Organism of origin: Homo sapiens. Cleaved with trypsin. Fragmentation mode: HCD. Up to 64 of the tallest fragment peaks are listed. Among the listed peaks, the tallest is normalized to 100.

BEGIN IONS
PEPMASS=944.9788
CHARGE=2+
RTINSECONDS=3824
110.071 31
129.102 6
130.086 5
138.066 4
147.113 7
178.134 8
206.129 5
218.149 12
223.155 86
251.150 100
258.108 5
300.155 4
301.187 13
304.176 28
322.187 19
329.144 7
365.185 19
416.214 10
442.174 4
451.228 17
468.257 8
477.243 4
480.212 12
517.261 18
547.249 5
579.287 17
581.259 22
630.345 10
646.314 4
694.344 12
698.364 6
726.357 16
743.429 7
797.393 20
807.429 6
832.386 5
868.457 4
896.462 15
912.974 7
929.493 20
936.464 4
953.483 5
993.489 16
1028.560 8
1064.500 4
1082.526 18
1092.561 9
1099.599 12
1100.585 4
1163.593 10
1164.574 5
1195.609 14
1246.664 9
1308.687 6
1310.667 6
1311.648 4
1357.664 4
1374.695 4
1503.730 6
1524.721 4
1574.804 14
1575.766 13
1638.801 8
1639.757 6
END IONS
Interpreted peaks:
147.113 → y1
218.149 → y2
365.185 → y3
480.212 → y4
581.259 → y5
694.344 → y6
807.429 → y7
936.464 → y8
993.489 → y9
1092.561 → y10
1163.593 → y11
1310.667 → y12
1638.801 → y15
251.150 → b2
322.187 → b3
451.228 → b4
579.287 → b5
726.357 → b6
797.393 → b7
896.462 → b8
953.483 → b9
477.243 → b9(2+)
1082.526 → b10
1195.609 → b11
1308.687 → b12
129.102 → y1-H2O
130.086 → y1-NH3
301.187 → y3-CH4SO
416.214 → y4-CH4SO
517.261 → y5-CH4SO
630.345 → y6-CH4SO
743.429 → y7-CH4SO
929.493 → y9-CH4SO
1028.560 → y10-CH4SO
1099.599 → y11-CH4SO
1246.664 → y12-CH4SO
1574.804 → y15-CH4SO
304.176 → b3-H2O
223.155 → a2
698.364 → a6
912.974 → precursor-CH4SO(2+)
258.108 → internal EQ
300.155 → internal GEI
329.144 → internal AEQ
110.071 → immonium H
Putative IDs:
* HLAEQFAVGEIITDM[Oxidation]AK [99%]
Mods: oxidation on M15 | Calculated monoisotopic mass: 1887.9400 Da | Error: +1.6 ppm | Explained intensity: 87% | Protein's organism: Homo sapiens | Neutral mass: 1887.943 Da | Stretches of unproven order: H1-L2